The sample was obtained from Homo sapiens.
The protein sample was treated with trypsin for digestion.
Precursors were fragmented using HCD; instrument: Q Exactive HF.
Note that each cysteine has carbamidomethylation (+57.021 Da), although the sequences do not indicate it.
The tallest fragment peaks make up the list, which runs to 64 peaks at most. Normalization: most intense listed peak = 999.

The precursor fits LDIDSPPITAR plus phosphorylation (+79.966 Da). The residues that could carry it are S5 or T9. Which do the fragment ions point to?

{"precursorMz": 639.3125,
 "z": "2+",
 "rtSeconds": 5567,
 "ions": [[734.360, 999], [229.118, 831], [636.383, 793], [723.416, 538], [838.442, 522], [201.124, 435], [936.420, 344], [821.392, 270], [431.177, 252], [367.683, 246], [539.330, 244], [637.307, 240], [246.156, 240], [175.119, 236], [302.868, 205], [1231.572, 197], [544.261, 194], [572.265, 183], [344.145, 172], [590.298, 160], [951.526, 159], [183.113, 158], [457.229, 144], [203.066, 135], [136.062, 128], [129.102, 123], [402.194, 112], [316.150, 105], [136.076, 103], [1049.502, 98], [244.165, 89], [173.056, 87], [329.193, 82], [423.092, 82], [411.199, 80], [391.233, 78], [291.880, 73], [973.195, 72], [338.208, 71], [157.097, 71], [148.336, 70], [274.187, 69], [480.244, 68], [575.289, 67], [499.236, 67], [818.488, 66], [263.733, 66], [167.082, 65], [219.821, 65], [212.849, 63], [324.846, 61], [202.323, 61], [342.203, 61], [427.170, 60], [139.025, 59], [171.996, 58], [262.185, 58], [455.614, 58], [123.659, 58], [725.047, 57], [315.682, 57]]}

The site of modification is T9; the peptide is LDIDSPPIT(ph)AR. Looking at y6++ at 367.683, y5+ at 637.307 and y6+ at 734.360, the match is with T9, not with S5.

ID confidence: very strong
Assignments: 734.360: y6+, 229.118: b2+, 636.383: y6-H3PO4+, 723.416: y7-H3PO4+, 838.442: y8-H3PO4+, 201.124: a2+, 936.420: y8+, 821.392: y7+, 431.177: internal-DIDS, 367.683: y6++, 539.330: y5-H3PO4+, 637.307: y5+, 246.156: y2+, 175.119: y1+, 544.261: b5+, 344.145: internal-DID, 951.526: y9-H3PO4+, 457.229: b4+, 203.066: internal-DS, 402.194: y7-H2O++, 316.150: internal-IDS, 1049.502: y9+, 329.193: y3-H3PO4+, 411.199: y7++, 342.203: b3+, 427.170: y3+